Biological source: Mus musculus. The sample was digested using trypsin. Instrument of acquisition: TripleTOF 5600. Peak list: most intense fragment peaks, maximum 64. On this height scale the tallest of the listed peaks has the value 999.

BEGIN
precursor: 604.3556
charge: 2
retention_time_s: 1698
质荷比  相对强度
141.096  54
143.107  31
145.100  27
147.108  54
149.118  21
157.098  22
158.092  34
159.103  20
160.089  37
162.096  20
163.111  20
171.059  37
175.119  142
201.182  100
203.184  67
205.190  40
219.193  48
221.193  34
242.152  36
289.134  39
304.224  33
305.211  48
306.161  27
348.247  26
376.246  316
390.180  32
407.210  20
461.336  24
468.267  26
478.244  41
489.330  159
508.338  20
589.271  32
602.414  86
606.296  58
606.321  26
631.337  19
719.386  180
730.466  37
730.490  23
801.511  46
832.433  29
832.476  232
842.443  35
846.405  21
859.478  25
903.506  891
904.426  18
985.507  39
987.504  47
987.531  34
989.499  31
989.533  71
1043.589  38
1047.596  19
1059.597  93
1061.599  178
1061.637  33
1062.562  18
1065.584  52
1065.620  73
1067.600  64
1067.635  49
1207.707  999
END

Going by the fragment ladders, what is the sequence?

Precursor m/z 604.3556, charge 2+, neutral mass 1206.697 Da.

y ladder from the C-terminus, baseline water + proton = 19.018:
y1 175.119: +156.101 = R
y2 306.161: +131.042 = M
y3 407.210: +101.049 = T
y4 478.244: +71.034 = A
y5 606.296: +128.052 = Q
y6 719.386: +113.090 = L/I
y7 832.476: +113.090 = L/I
Step from the final y ion to the whole peptide (MH+): 375.23 = A with the terminal +304.21

From the N-terminus, the b series, with one proton (1.007) as its origin:
b1 376.246: +375.239 = A with the terminal +304.21
b2 489.330: +113.084 = L/I
b3 602.414: +113.084 = L/I
b4 730.466: +128.052 = Q
b5 801.511: +71.045 = A
From the final b ion to the full peptide (MH+, water subtracted): 388.18 = an open gap

Answer: the peptide is [iTRAQ8plex]-AILQATMR, with calculated mass 1206.706 Da. The ladders do not distinguish L from I.

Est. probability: 0.99
Fragment annotation:
- y1-NH3, 158.092
- y1, 175.119
- y2-NH3, 289.134
- cleaved tag, 305.211
- y2, 306.161
- b1, 376.246
- y3-NH3, 390.180
- y3, 407.210
- a2, 461.336
- y4, 478.244
- b2, 489.330
- y5-NH3, 589.271
- b3, 602.414
- y5, 606.296
- y6, 719.386
- b4, 730.466
- b5, 801.511
- y7, 832.476
- parent, 1207.707